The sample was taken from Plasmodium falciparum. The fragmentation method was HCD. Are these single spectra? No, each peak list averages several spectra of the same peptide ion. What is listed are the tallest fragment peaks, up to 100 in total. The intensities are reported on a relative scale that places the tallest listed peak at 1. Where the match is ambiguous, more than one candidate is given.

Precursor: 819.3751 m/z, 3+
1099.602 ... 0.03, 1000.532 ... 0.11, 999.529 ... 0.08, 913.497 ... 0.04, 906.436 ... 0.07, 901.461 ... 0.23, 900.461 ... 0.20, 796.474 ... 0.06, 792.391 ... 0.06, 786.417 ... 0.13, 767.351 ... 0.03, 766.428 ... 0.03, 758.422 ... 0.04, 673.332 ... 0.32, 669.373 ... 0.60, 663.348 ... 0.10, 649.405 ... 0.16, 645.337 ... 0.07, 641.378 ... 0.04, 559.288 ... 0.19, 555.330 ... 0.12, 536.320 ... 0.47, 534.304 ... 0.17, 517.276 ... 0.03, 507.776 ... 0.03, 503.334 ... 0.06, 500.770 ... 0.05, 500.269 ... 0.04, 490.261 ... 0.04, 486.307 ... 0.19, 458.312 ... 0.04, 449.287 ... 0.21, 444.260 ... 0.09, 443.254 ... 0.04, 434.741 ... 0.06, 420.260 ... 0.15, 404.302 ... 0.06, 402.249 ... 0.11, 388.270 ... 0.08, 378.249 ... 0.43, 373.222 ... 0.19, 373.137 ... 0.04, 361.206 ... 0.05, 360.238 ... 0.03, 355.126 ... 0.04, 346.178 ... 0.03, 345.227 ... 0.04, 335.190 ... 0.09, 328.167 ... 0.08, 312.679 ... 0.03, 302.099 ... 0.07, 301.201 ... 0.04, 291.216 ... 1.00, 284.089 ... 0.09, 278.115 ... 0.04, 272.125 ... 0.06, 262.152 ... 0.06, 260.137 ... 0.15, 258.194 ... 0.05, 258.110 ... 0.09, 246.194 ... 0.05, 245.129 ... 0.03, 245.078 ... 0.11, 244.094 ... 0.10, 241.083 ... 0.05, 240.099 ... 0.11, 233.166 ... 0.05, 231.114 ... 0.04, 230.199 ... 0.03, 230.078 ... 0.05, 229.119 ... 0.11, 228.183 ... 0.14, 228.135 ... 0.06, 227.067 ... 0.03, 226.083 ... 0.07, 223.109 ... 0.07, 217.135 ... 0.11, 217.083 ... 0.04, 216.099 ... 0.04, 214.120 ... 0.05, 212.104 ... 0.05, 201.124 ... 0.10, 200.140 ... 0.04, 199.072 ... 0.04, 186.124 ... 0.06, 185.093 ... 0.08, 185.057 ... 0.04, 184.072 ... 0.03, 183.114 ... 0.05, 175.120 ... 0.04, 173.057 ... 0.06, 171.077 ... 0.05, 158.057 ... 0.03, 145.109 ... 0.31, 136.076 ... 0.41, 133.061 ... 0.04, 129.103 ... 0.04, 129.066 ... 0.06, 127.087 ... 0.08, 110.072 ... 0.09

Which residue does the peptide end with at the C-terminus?
Lysine, i.e. K.

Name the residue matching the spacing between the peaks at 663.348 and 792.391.
The residue matching the gap of 129.043 is glutamate (E), residue mass 129.043.

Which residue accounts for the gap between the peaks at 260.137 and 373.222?
It works out to 113.085, which fits leucine or isoleucine (L/I) (residue mass 113.084).

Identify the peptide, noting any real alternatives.
- (+144.10)-DILS(+79.97)NPFTTSSYNEENEK(+144.10) (99%)

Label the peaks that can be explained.
y1 291.216; y2 420.260; y3 534.304; y4 663.348; y5 792.391; y6 906.436; b1 260.137; b2 373.222; b3 486.307; b5 767.351; y2-H2O 402.249; y3-NH3 517.276; y4-H2O 645.337; b4-H3PO4 555.330; b5-H3PO4 669.373; b6-H3PO4 766.428; b7-H3PO4 913.497; a2 345.227; a3 458.312; int(PFT-H2O) 328.167; int(PFT) 346.178; int(NEE-H2O) 355.126; int(NEE) 373.137; Imm-Y 136.076; cleaved tag 145.109

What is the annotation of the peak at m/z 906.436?
The ion observed at m/z 906.436 is y6. It represents the last 6 residues (NEENEK), charge 1+.

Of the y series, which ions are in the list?
y1, y2, y3, y4, y5 and y6.

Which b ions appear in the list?
b1, b2, b3 and b5.